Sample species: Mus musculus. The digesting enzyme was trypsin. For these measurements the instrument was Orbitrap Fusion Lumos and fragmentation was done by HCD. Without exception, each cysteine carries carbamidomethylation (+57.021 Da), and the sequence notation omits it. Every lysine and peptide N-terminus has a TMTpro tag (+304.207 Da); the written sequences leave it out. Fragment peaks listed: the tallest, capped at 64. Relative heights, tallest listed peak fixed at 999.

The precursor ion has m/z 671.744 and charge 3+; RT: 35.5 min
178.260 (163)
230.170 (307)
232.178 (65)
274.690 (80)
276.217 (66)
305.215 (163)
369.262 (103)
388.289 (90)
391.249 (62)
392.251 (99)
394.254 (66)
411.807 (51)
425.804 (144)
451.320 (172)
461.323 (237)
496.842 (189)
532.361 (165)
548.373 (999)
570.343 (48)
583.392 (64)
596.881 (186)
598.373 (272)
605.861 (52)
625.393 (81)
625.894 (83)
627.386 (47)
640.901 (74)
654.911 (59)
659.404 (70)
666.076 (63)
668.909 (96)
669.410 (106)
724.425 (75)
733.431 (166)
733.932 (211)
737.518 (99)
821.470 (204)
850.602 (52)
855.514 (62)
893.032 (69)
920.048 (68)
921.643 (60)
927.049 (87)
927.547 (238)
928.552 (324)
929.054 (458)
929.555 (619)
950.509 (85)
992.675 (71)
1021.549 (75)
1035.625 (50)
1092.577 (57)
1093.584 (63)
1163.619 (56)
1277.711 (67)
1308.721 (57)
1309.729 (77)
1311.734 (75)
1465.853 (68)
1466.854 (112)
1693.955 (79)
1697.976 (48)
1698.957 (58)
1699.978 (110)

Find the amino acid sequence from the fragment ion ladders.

Precursor m/z = 671.744, charge = 3+, neutral mass = 2012.210 Da.

y ladder as read from the C-terminus, with water plus a proton (19.018) as the base:
y1 451.320: +432.302 = K(+304.21)
y2 548.373: +97.053 = P
y ion 821.470: +273.097 = tentatively C(+57.02) + L/I, or S + W, order unknown
y ion 950.509: +129.039 = E
y ion 1021.549: +71.040 = A
y ion 1092.577: +71.028 = A
y ion 1163.619: +71.042 = A
Going from the last y ion to the whole peptide (MH+): 849.60 = tentatively K(+304.21) + L/I, after taking off the terminal +304.21, order unknown

b-ion ladder, read starting at the N-terminus, from a single proton (1.007):
b1 737.518: +736.511 = K(+304.21) with the terminal +304.21
b2 850.602: +113.084 = L/I
b3 921.643: +71.041 = A
b4 992.675: +71.032 = A
b ion 1465.853: +473.178 = a gap (residues unknown)
(MH+ - H2O) less the final b ion: 529.35 = tentatively K(+304.21) + P, order unknown

From these steps alone: KLAAAE<273.097>PK. L = Leu or Ile.

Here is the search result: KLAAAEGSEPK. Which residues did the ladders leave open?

- GSE: calculated 273.096, observed 273.097
The peptide's calculated mass is 2012.209 Da.

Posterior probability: 99%
Annotation: 274.690 = y2++ | 305.215 = intact tag | 369.262 = b1++ | 425.804 = b2++ | 451.320 = y1+ | 461.323 = b3++ | 496.842 = b4++ | 532.361 = b5++ | 548.373 = y2+ | 596.881 = b6++ | 625.393 = b7++ | 625.894 = b7++ M+1 | 659.404 = y3-H2O+ | 668.909 = b8++ | 669.410 = b8++ M+1 | 724.425 = b9-H2O++ | 733.431 = b9++ | 733.932 = b9++ M+1 | 737.518 = b1+ | 821.470 = y5+ | 850.602 = b2+ | 921.643 = b3+ | 950.509 = y6+ | 992.675 = b4+ | 1021.549 = y7+ | 1092.577 = y8+ | 1093.584 = y8+ M+1 | 1163.619 = y9+ | 1465.853 = b9+ | 1466.854 = b9+ M+1